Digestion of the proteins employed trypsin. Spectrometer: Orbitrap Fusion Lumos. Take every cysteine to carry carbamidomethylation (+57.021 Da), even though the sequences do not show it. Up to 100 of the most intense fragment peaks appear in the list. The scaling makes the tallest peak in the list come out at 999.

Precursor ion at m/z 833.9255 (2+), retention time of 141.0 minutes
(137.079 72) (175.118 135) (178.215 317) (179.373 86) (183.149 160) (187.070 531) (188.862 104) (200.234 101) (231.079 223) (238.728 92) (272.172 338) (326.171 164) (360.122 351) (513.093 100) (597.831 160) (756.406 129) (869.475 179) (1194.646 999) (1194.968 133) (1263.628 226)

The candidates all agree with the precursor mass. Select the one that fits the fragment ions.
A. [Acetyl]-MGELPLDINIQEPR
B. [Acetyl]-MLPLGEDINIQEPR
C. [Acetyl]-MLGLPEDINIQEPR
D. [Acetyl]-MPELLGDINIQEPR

[Acetyl]-MGELPLDINIQEPR, labeled A.

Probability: 99%
Peaks accounted for:
175.118,y1
187.070,internal GE
231.079,b2
272.172,y2
326.171,internal PLD
360.122,b3
597.831,y10++
756.406,y6
869.475,y7
1194.646,y10